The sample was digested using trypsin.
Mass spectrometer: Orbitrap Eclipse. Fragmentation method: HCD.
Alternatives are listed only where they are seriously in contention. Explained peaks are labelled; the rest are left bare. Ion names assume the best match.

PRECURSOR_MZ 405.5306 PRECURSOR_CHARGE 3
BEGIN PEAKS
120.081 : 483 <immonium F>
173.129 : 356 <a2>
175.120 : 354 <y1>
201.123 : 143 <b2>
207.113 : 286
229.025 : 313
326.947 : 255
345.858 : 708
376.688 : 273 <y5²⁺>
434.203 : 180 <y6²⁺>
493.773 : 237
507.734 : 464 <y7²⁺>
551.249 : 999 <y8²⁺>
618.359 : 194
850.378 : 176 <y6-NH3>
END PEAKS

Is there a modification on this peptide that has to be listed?
None to report.

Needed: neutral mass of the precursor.
Mass (neutral) 1213.570 Da, computed as (m/z − 1.00728) × 3.

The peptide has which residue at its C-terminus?
R, arginine.

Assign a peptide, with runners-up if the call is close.
LSFDEEYRR
Estimated confidence: secure, 99%

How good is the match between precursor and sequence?
Referenced to the computed m/z of 405.5315, the error is -2.3 ppm.